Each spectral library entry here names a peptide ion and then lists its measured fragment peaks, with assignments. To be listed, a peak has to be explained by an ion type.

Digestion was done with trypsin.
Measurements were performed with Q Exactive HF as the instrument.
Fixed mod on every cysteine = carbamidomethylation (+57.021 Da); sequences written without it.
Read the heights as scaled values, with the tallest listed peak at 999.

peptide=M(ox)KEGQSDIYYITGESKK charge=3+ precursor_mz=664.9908
mz:147.113 ab:66 (y1)
mz:186.087 ab:17 (internal-GQ)
mz:187.144 ab:20 (internal-IT-CO)
mz:212.139 ab:80 (b2-CH4SO)
mz:215.139 ab:26 (internal-IT)
mz:216.134 ab:162 (internal-SK)
mz:249.159 ab:162 (internal-IY-CO)
mz:275.208 ab:30 (y2)
mz:276.138 ab:98 (b2)
mz:277.154 ab:71 (internal-IY)
mz:299.138 ab:139 (internal-YY-CO)
mz:325.180 ab:62 (y6(2+))
mz:327.133 ab:96 (internal-YY)
mz:344.228 ab:18 (y3-H2O)
mz:362.240 ab:141 (y3)
mz:375.151 ab:50 (internal-TGES)
mz:381.721 ab:68 (y7(2+))
mz:387.656 ab:26 (b7-H2O(2+))
mz:388.150 ab:25 (b3-NH3)
mz:396.662 ab:239 (b7(2+))
mz:405.179 ab:84 (b3)
mz:444.196 ab:25 (b4-H2O)
mz:453.208 ab:98 (b8(2+))
mz:463.252 ab:96 (y8(2+))
mz:479.216 ab:24 (internal-SDIY)
mz:491.280 ab:21 (y4)
mz:525.728 ab:26 (b9-H2O(2+))
mz:534.735 ab:77 (b9(2+))
mz:544.783 ab:117 (y9(2+))
mz:548.304 ab:380 (y5)
mz:590.258 ab:34 (b5)
mz:601.322 ab:23 (y10(2+))
mz:607.759 ab:23 (b10-NH3(2+))
mz:631.341 ab:30 (y6-H2O)
mz:649.351 ab:999 (y6)
mz:677.293 ab:21 (b6)
mz:728.320 ab:58 (b7-CH4SO)
mz:744.419 ab:21 (y7-H2O)
mz:762.435 ab:820 (y7)
mz:774.298 ab:24 (b7-H2O)
mz:775.296 ab:55 (b7-NH3)
mz:792.320 ab:553 (b7)
mz:794.896 ab:21 (y14(2+))
mz:795.396 ab:35 (y14(2+) iso1)
mz:850.417 ab:22 (y15-H2O(2+))
mz:859.415 ab:98 (y15(2+))
mz:887.380 ab:23 (b8-H2O)
mz:905.404 ab:480 (b8)
mz:925.498 ab:838 (y8)
mz:1004.467 ab:82 (b9-CH4SO)
mz:1040.469 ab:21 (a9)
mz:1050.456 ab:19 (b9-H2O)
mz:1068.471 ab:309 (b9)
mz:1088.560 ab:492 (y9)
mz:1201.642 ab:63 (y10)
mz:1231.521 ab:147 (b10)
Posterior probability: 99%

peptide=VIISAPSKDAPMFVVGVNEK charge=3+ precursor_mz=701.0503
mz:147.113 ab:129 (y1)
mz:157.098 ab:54 (internal-VG)
mz:171.150 ab:157 (internal-VV-CO)
mz:173.128 ab:93 (internal-IS-CO)
mz:183.113 ab:122 (internal-IS-H2O)
mz:185.092 ab:58 (internal-PS)
mz:185.165 ab:999 (a2)
mz:199.144 ab:167 (internal-VV)
mz:199.180 ab:86 (internal-II-CO)
mz:201.106 ab:38 (internal-PM-CO)
mz:201.124 ab:119 (internal-IS)
mz:213.160 ab:861 (b2)
mz:216.098 ab:55 (internal-NE-CO)
mz:216.135 ab:62 (internal-SK)
mz:219.149 ab:83 (internal-FV-CO)
mz:227.175 ab:70 (internal-II)
mz:229.100 ab:67 (internal-PM)
mz:244.092 ab:96 (internal-NE)
mz:247.143 ab:57 (internal-FV)
mz:258.145 ab:94 (y2-H2O)
mz:276.157 ab:58 (y2)
mz:313.187 ab:224 (internal-PSK)
mz:326.243 ab:110 (b3)
mz:373.171 ab:91 (y3-NH3)
mz:376.169 ab:54 (internal-PMF)
mz:390.199 ab:292 (y3)
mz:395.268 ab:51 (b4-H2O)
mz:428.211 ab:75 (internal-PSKD)
mz:466.301 ab:77 (b5-H2O)
mz:489.266 ab:106 (y4)
mz:499.250 ab:278 (internal-PSKDA)
mz:546.288 ab:700 (y5)
mz:560.296 ab:59 (y10(2+))
mz:596.300 ab:83 (internal-PSKDAP)
mz:645.357 ab:708 (y6)
mz:717.379 ab:95 (y13(2+))
mz:744.426 ab:335 (y7)
mz:809.417 ab:615 (y15(2+))
mz:844.937 ab:146 (y16(2+))
mz:888.455 ab:281 (y17(2+))
mz:891.495 ab:323 (y8)
mz:911.513 ab:56 (b9)
mz:944.999 ab:353 (y18(2+))
mz:982.557 ab:252 (b10)
mz:1022.537 ab:127 (y9)
mz:1119.588 ab:476 (y10)
mz:1190.623 ab:145 (y11)
mz:1210.651 ab:124 (b12)
mz:1305.659 ab:195 (y12)
Posterior probability: 99%

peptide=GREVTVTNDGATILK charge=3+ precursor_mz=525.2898
mz:129.102 ab:742 (y1-H2O)
mz:130.086 ab:477 (y1-NH3)
mz:147.113 ab:716 (y1)
mz:187.144 ab:67 (y3(2+))
mz:197.102 ab:103 (b2-NH3)
mz:260.197 ab:606 (y2)
mz:331.124 ab:74 (internal-TND)
mz:372.204 ab:73 (b7(2+))
mz:373.282 ab:86 (y3)
mz:442.243 ab:253 (b4)
mz:474.326 ab:305 (y4)
mz:486.740 ab:76 (b9(2+))
mz:543.290 ab:999 (b5)
mz:545.369 ab:86 (y5)
mz:602.388 ab:775 (y6)
mz:614.365 ab:546 (a6)
mz:642.357 ab:993 (b6)
mz:699.394 ab:132 (y7-H2O)
mz:717.413 ab:562 (y7)
mz:725.393 ab:127 (b7-H2O)
mz:743.402 ab:132 (b7)
mz:814.422 ab:136 (y8-NH3)
mz:831.457 ab:501 (y8)
mz:915.475 ab:234 (y9-NH3)
mz:932.502 ab:231 (y9)
Posterior probability: 99%

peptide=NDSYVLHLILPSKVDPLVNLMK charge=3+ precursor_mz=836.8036
mz:202.082 ab:159 (a2)
mz:230.077 ab:480 (b2)
mz:278.154 ab:169 (y2)
mz:299.100 ab:261 (b3-H2O)
mz:313.187 ab:314 (internal-PSK)
mz:317.110 ab:169 (b3)
mz:326.172 ab:133 (internal-DPL)
mz:364.235 ab:230 (internal-LHL)
mz:462.164 ab:192 (b4-H2O)
mz:477.320 ab:171 (internal-LHLI)
mz:480.175 ab:134 (b4)
mz:505.283 ab:155 (y4)
mz:527.282 ab:237 (internal-PSKVD)
mz:670.886 ab:407 (y12(2+))
mz:814.487 ab:999 (y7)
mz:829.391 ab:189 (b7)
mz:830.402 ab:195 (b7 iso1)
mz:840.511 ab:156 (y15(2+))
mz:909.043 ab:193 (y16(2+))
mz:929.512 ab:537 (y8)
mz:942.470 ab:396 (b8)
mz:965.582 ab:199 (y17(2+))
mz:1015.126 ab:175 (y18(2+))
mz:1028.582 ab:388 (y9)
mz:1038.532 ab:247 (b9-NH3)
mz:1055.550 ab:631 (b9)
mz:1168.630 ab:508 (b10)
mz:1340.768 ab:517 (y12)
Posterior probability: 99%

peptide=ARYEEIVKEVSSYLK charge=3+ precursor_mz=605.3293
mz:129.102 ab:999 (y1-H2O)
mz:130.086 ab:269 (y1-NH3)
mz:136.076 ab:323 (imm. Y)
mz:147.113 ab:431 (y1)
mz:201.124 ab:143 (internal-EV-CO)
mz:215.139 ab:151 (internal-EI-CO)
mz:228.171 ab:65 (internal-VK)
mz:229.118 ab:103 (internal-EV)
mz:243.134 ab:225 (internal-EI)
mz:260.196 ab:180 (y2)
mz:320.126 ab:33 (internal-SSY-H2O)
mz:325.149 ab:22 (b5(2+))
mz:338.135 ab:27 (internal-SSY)
mz:357.216 ab:22 (internal-VKE)
mz:468.755 ab:26 (y8-NH3(2+))
mz:477.270 ab:201 (y8(2+))
mz:510.295 ab:33 (y4)
mz:520.253 ab:96 (b4)
mz:526.803 ab:58 (y9(2+))
mz:550.791 ab:93 (b9-H2O(2+))
mz:559.797 ab:170 (b9(2+))
mz:597.326 ab:184 (y5)
mz:599.322 ab:67 (precursor-H2O(3+))
mz:609.331 ab:65 (b10(2+))
mz:621.302 ab:26 (a5)
mz:649.293 ab:624 (b5)
mz:687.360 ab:25 (b12-H2O(2+))
mz:696.391 ab:260 (y6)
mz:734.382 ab:90 (a6)
mz:762.377 ab:701 (b6)
mz:777.894 ab:31 (b13(2+))
mz:807.422 ab:127 (y7-H2O)
mz:825.435 ab:563 (y7)
mz:833.454 ab:234 (a7)
mz:843.434 ab:32 (b7-H2O)
mz:861.446 ab:810 (b7)
mz:953.531 ab:349 (y8)
mz:989.541 ab:81 (b8)
mz:1052.592 ab:33 (y9)
Posterior probability: 99%